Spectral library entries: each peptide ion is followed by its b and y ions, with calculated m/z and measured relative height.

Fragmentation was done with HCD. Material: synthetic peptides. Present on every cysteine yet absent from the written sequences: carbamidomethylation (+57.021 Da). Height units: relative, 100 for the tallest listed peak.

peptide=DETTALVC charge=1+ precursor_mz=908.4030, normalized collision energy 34
[
179.048 ... 100 "y1"
245.077 ... 70 "b2"
278.117 ... 67 "y2"
346.124 ... 41 "b3"
391.201 ... 11 "y3"
447.172 ... 13 "b4"
462.238 ... 5 "y4"
518.209 ... 63 "b5"
631.293 ... 29 "b6"
]

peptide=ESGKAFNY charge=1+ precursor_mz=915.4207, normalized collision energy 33
[
296.124 ... 9 "y2"
402.198 ... 38 "b4"
473.235 ... 100 "b5"
620.304 ... 58 "b6"
642.325 ... 11 "y5"
699.346 ... 23 "y6"
734.347 ... 20 "b7"
786.378 ... 7 "y7"
]

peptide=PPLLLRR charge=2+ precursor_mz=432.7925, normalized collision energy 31
[
175.119 ... 25 "y1"
195.113 ... 3 "b2"
308.197 ... 3 "b3"
331.220 ... 1 "y2"
335.740 ... 4 "y5++"
384.266 ... 100 "y6++"
421.281 ... 3 "b4"
444.304 ... 4 "y3"
534.365 ... 2 "b5"
557.388 ... 6 "y4"
670.472 ... 7 "y5"
690.466 ... 9 "b6"
767.525 ... 17 "y6"
]

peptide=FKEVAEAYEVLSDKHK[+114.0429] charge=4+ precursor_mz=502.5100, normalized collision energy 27
[
261.156 ... 13 "y1"
263.658 ... 3 "y3++"
276.171 ... 8 "b2"
288.163 ... 4 "b5++"
314.179 ... 3 "y7+++"
352.684 ... 12 "b6++"
364.688 ... 17 "y5++"
388.203 ... 12 "b7++"
398.215 ... 10 "y2"
405.213 ... 8 "b3"
411.547 ... 24 "y9+++"
421.230 ... 50 "y6++"
435.226 ... 4 "y10+++"
470.764 ... 57 "y7++"
504.282 ... 19 "b4"
534.256 ... 5 "b9++"
535.285 ... 96 "y8++"
575.319 ... 29 "b5"
616.817 ... 100 "y9++"
620.655 ... 4 "y15+++"
641.337 ... 12 "y4"
652.336 ... 82 "y10++"
704.361 ... 38 "b6"
716.857 ... 34 "y11++"
728.369 ... 53 "y5"
752.376 ... 5 "y12++"
775.398 ... 53 "b7"
841.453 ... 42 "y6"
938.462 ... 7 "b8"
940.521 ... 13 "y7"
1067.504 ... 8 "b9"
1069.564 ... 5 "y8"
]